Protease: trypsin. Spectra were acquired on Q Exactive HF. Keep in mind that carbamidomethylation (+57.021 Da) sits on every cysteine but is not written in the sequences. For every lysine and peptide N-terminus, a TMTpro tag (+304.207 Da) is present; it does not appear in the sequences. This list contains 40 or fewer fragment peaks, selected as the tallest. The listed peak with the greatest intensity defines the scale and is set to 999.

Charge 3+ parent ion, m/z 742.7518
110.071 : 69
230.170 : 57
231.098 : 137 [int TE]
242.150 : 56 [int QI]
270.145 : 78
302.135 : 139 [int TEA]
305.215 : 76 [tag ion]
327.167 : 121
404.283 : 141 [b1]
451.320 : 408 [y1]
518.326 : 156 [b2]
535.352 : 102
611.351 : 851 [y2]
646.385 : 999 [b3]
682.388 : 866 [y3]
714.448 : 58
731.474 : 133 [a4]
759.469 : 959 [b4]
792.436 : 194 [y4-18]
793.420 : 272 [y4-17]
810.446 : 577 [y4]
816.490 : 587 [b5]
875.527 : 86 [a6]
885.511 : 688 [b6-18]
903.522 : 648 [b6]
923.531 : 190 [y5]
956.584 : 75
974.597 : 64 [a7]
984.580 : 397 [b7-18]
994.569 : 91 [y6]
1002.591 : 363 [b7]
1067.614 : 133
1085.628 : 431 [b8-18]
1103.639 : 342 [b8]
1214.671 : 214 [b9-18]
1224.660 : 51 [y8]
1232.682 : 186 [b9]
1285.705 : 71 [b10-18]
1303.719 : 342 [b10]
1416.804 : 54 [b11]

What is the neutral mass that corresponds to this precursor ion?
2225.234 Da, where the mass equals 3 times (m/z − 1.00728).

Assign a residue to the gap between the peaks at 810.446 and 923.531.
The separation is 113.085, consistent with leucine or isoleucine (L/I) at residue mass 113.084.

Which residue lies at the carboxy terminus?
K, lysine.

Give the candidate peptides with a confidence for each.
VNQIGSVTEAIQACK
Est. probability: 99%

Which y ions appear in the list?
y1, y2, y3, y4, y5, y6 and y8.

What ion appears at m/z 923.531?
The signal at m/z 923.531 is annotated y5: the last 5 residues (IQACK), charge 1+.